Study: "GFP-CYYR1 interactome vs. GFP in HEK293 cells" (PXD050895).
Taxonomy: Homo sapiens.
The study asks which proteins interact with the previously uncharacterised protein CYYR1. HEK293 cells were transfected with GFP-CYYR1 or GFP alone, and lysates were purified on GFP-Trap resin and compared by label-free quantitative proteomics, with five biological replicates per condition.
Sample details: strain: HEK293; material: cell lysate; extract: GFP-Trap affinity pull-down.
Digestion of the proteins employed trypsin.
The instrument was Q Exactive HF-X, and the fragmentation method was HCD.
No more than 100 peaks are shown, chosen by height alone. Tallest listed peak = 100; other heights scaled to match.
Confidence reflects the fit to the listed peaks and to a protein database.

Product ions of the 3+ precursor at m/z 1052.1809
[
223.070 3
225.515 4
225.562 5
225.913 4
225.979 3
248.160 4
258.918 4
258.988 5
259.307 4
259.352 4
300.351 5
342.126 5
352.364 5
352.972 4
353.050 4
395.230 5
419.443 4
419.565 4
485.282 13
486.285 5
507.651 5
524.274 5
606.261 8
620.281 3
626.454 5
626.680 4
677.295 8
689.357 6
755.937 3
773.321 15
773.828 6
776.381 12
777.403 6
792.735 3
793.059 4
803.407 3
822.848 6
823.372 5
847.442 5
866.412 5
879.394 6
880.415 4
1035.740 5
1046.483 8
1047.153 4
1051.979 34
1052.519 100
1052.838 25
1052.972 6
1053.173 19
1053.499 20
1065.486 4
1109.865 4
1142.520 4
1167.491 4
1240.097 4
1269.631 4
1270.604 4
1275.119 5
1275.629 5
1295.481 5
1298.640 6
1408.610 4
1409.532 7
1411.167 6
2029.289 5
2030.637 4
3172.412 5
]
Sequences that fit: {"(-17.03)-QQTQHAVEGDCDIHVLKQDGQFSVLFTK": "high, 90%"}
Chemical formula: C138H212N38O45S
Intensity explained: 22%
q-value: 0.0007
Observed mass: 3153.521 Da
Fragment assignments: 223.070 -> b2-NH3; 248.160 -> y2; 395.230 -> y3; 485.282 -> y8(2+); 606.261 -> b5; 677.295 -> b6; 773.321 -> b14(2+); 773.828 -> b14(2+)+i; 776.381 -> b7; 822.848 -> b15(2+); 879.394 -> b16(2+); 1046.483 -> precursor-NH3(3+); 1269.631 -> y11; 1275.119 -> y23(2+); 1275.629 -> y23(2+)+i; 1295.481 -> b12